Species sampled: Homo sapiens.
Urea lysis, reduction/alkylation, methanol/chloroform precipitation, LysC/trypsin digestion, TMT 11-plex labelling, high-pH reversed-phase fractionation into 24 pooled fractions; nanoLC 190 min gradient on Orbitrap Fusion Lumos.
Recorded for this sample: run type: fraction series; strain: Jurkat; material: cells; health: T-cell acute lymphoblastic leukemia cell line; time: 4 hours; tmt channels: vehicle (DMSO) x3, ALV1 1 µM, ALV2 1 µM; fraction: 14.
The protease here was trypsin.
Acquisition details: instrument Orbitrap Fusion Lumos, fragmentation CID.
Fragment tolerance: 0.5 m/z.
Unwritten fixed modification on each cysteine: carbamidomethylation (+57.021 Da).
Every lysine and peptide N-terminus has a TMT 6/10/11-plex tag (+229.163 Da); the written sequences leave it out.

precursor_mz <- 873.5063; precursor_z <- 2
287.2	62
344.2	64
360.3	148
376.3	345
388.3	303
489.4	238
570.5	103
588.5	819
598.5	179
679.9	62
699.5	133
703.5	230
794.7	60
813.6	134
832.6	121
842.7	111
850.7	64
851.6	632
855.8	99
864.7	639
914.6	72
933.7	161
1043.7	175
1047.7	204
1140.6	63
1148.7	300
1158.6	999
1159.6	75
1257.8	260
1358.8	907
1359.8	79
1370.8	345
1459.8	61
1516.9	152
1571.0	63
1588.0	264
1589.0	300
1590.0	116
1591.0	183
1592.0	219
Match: GTPLTNTEDVLK
Conf.: confident
Competing matches: none found
Modified residues: only the fixed ones | Formula: C71[13C]8H134N16[15N]2O25 | Calculated mass: 1744.9977 Da | Error: +0.2 ppm | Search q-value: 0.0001 | From protein: DNA-directed RNA polymerase III subunit RPC7 (POLR3G, O15318) | Species: Homo sapiens | Measured neutral mass: 1744.998 Da | Residues whose order the peaks leave open: P3-L4
Ion assignments: b1+ 287.2; a2+ 360.3; y1+ 376.3; b2+ 388.3; y2+ 489.4; a4+ or y3-H2O+ 570.5; y3+ 588.5; b4+ 598.5; y10++ 679.9; b5+ 699.5; y4+ 703.5; b6+ 813.6; y5+ 832.6; precursor-H2O++ 864.7; b7+ 914.6; y6+ 933.7; b8+ 1043.7; y7+ 1047.7; b9-H2O+ 1140.6; y8+ 1148.7; b9+ 1158.6; b9+ M+1 1159.6; b10+ 1257.8; y10+ 1358.8; y10+ M+1 1359.8; b11+ 1370.8; y11+ 1459.8